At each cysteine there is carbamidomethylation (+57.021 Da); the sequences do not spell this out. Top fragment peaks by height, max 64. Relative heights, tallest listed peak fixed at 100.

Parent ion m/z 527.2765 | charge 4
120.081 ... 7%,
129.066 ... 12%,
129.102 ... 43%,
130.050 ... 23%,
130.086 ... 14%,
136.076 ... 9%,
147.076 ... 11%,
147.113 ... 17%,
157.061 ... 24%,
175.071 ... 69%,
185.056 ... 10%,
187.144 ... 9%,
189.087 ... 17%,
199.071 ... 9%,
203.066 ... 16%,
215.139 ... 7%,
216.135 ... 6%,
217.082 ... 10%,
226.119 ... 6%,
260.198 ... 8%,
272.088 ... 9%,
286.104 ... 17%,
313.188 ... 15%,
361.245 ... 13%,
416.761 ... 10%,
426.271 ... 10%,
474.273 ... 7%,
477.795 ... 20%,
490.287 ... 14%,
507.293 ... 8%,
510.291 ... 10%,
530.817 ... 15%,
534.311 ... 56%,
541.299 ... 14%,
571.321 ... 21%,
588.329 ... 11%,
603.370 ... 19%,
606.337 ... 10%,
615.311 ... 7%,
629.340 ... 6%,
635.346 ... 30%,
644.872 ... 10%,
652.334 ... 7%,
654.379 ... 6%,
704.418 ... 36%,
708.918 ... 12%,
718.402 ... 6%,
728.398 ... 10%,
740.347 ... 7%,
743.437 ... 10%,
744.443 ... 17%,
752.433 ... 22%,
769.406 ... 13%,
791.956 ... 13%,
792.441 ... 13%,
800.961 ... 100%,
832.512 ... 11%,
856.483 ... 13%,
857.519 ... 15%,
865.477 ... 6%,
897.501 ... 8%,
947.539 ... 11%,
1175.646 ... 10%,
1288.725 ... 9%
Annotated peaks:
800.961 y14²⁺
175.071 a2
534.311 y14³⁺
129.102 y1-H2O
704.418 y6
635.346 y17³⁺
752.433 y13²⁺
603.370 y5
147.113 y1
189.087 int SE-CO
203.066 b2
313.188 int PSK
530.817 y9²⁺
490.287 y4
130.086 y1-NH3
541.299 int PSKLD
361.245 y3
856.483 y15-H2O²⁺
791.956 y14-H2O²⁺
792.441 y14-NH3²⁺
708.918 y12²⁺
832.512 y7
947.539 y8
588.329 y10²⁺
1175.646 y10
606.337 y16³⁺
416.761 y7²⁺
185.056 b2-H2O
217.082 int SE
644.872 y11²⁺
426.271 int PSKL
187.144 int TI-CO
272.088 b3-H2O
1288.725 y11
199.071 int SE-H2O
260.198 y2
474.273 y8²⁺
215.139 int TI
216.135 int SK
654.379 int PSKLDL
865.477 y15²⁺
Best hit: DSSSEPSKLDLDKTIETLK (confidence 99%)
Mods: none | Bonds covered: 17 of 18 | Measured neutral mass: 2105.077 Da | Order taken from the database: D1-S2

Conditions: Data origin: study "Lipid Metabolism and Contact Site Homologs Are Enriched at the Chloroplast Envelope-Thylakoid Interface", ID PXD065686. The sample was sourced from Lathyrus oleraceus. Sample conditions: material: chloroplast membrane fraction; extract: sucrose gradient membrane fraction, in-gel tryptic digest. Digestion: trypsin. Run on Orbitrap Eclipse.